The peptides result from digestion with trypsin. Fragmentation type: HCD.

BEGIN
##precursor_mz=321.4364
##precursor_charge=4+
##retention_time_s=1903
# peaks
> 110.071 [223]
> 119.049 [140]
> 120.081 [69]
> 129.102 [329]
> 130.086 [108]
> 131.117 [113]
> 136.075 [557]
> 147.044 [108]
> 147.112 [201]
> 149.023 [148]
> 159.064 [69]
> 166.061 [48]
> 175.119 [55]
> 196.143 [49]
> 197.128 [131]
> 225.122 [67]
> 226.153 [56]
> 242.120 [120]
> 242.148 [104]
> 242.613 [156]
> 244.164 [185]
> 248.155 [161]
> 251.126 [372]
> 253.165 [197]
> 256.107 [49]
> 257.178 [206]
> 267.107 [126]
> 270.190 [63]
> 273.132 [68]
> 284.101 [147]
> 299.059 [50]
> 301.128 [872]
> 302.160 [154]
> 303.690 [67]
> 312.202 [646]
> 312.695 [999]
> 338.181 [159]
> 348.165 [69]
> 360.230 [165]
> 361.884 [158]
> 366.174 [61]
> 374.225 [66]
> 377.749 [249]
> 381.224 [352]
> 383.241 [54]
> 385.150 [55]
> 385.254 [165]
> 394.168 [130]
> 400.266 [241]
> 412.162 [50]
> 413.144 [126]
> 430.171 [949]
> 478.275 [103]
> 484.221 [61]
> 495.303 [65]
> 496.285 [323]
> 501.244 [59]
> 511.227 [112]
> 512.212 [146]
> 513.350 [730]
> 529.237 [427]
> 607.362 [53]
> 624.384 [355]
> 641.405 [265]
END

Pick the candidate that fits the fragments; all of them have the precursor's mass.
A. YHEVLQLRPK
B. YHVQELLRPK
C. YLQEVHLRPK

Choose A, YHEVLQLRPK. Count of matched b and y ions: 10 for A, 6 for B and 5 for C.

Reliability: 99%
Peak labels:
147.11	y1
244.16	y2
400.27	y3
513.35	y4
257.18	y4^2
641.41	y5
377.75	y6^2
301.13	b2
430.17	b3
529.24	b4
129.10	y1-H2O
130.09	y1-NH3
226.15	y2-H2O
383.24	y3-NH3
624.38	y5-NH3
312.70	y5-NH3^2
412.16	b3-H2O
511.23	b4-H2O
273.13	a2
501.24	a4
242.15	int LQ
267.11	int HE
270.19	int LR
348.17	int HEV-H2O
366.17	int HEV
495.30	int QLRP
110.07	Imm-H
136.08	Imm-Y